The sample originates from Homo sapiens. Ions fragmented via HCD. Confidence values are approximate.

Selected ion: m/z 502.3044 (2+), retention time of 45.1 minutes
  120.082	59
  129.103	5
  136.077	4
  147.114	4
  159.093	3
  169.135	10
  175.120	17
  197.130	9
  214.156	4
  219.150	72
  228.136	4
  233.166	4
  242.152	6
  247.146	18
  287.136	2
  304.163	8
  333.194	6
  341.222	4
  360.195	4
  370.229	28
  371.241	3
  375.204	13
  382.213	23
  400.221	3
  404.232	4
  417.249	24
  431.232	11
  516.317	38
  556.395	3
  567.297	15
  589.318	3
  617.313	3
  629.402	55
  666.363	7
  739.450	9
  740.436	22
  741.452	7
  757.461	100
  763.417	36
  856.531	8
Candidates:
#1 FVQLVLER - 0.99
Modifications: none
Theoretical neutral mass: 1002.5862 Da
Mass error: +8.0 ppm
Intensity explained: 75%
Bond coverage: 7 of 7
Protein match: Importin-8 (IPO8, O15397)
Annotation:
y1: 175.120
y2: 304.163
y3: 417.249
y4: 516.317
y5: 629.402
y6: 757.461
y7: 856.531
b2: 247.146
b3: 375.204
y2-NH3: 287.136
y3-NH3: 400.221
y6-H2O: 739.450
y6-NH3: 740.436
y6-H2O^2+: 370.229
a2: 219.150
internal QL-CO: 214.156
internal VQ: 228.136
internal QL: 242.152
internal VQL: 341.222
Imm-F: 120.082